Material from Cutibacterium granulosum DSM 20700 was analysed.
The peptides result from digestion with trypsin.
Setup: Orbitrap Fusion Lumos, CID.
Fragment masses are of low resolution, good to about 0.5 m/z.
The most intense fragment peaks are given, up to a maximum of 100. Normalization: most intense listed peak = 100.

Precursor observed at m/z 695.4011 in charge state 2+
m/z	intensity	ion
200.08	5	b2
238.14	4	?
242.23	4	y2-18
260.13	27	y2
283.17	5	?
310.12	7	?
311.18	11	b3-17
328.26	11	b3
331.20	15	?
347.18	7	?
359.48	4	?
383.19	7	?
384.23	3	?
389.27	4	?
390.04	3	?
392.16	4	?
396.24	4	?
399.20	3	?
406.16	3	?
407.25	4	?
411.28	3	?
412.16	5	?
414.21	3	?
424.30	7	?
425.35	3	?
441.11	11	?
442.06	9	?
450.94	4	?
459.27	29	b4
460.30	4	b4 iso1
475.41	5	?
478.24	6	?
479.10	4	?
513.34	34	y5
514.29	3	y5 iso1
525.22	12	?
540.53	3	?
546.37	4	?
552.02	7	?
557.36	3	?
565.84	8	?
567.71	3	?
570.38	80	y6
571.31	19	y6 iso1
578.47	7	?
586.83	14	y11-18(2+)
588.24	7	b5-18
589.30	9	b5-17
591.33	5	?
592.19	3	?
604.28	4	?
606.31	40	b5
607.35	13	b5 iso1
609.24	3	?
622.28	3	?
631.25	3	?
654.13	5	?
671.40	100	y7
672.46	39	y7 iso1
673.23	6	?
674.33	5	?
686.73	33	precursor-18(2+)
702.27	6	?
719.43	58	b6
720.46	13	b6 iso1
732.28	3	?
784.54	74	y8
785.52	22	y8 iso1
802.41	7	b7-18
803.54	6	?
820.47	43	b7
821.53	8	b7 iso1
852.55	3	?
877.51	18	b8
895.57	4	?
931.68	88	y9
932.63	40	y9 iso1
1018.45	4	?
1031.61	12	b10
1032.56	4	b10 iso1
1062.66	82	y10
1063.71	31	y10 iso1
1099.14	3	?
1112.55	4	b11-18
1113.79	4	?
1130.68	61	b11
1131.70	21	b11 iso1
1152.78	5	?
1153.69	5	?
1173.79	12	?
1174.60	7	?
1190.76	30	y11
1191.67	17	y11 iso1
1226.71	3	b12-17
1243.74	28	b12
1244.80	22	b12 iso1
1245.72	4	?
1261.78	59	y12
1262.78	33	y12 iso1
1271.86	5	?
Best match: KAQMFITGPGVIK (prob. 99%)
Modifications: none
Monoisotopic mass: 1388.7850 Da
Explained intensity: 81%
Backbone bonds with an ion: 11 of 12
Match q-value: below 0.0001
Taxon: Cutibacterium granulosum
Order not fixed by the main ion series: P9-G10